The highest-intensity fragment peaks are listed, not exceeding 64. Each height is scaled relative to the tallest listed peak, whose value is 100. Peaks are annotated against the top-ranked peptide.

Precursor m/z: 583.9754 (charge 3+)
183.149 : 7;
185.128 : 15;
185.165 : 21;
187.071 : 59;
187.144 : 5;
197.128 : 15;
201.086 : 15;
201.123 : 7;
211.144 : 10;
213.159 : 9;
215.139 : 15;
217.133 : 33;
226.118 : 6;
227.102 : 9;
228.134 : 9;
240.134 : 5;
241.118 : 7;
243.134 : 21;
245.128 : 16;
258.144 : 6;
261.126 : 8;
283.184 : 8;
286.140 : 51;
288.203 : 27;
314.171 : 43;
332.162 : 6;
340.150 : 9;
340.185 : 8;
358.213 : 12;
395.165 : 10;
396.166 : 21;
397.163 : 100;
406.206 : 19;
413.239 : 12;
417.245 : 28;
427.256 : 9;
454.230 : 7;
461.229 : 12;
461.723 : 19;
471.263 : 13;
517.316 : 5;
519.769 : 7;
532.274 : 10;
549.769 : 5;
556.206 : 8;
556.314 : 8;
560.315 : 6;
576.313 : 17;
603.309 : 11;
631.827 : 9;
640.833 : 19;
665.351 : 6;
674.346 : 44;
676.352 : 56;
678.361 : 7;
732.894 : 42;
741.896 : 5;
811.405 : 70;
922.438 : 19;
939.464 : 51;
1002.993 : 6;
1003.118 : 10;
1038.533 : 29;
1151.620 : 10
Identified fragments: 288.203 [y_2 +LR]; 417.245 [y_3 +E]; 532.274 [y_4 +D]; 603.309 [y_5 +A]; 674.346 [y_6 +A]; 811.405 [y_7 +H]; 406.206 [y_7²⁺]; 939.464 [y_8 +Q]; 1038.533 [y_9 +V]; 519.769 [y_9²⁺]; 1151.620 [y_10 +L]; 576.313 [y_10²⁺]; 640.833 [y_11²⁺ +E]; 676.352 [y_12²⁺ +A]; 732.894 [y_13²⁺ +I]; 187.071 [b_2 +DA]; 286.140 [b_3 +V]; 922.438 [y_8-NH3]; 461.229 [y_8-H2O²⁺]; 461.723 [y_8-NH3²⁺]; 631.827 [y_11-H2O²⁺]; 258.144 [a_3]; 185.128 [int(IA)]; 185.165 [int(VI-CO)]; 201.086 [int(AE)]; 213.159 [int(VI)]; 215.139 [int(EL-CO)]; 228.134 [int(VQ)]; 243.134 [int(EL)]; 314.171 [int(IAE)]; 395.165 [int(HAAD)]; 413.239 [int(VIAE)]; 427.256 [int(IAEL)]
Rank 1: DAVIAELVQHAADELR
Reliability: confident
Mods: none; Elemental formula: C75H124N22O26; Calculated mass: 1748.9057 Da; Intensity explained: 68%; Bonds covered: 13 of 15; Source protein: Ferritin/DPS domain-containing protein (CT1328, Q8KCT3); Location: 47-62

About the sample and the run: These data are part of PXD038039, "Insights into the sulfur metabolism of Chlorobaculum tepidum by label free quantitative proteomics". The origin of the sample is Chlorobaculum tepidum TLS. Recorded for this sample: material: whole cell lysate; time: 20 hours post incubation. Digestion of the proteins employed trypsin. Tandem mass spectra were obtained by HCD.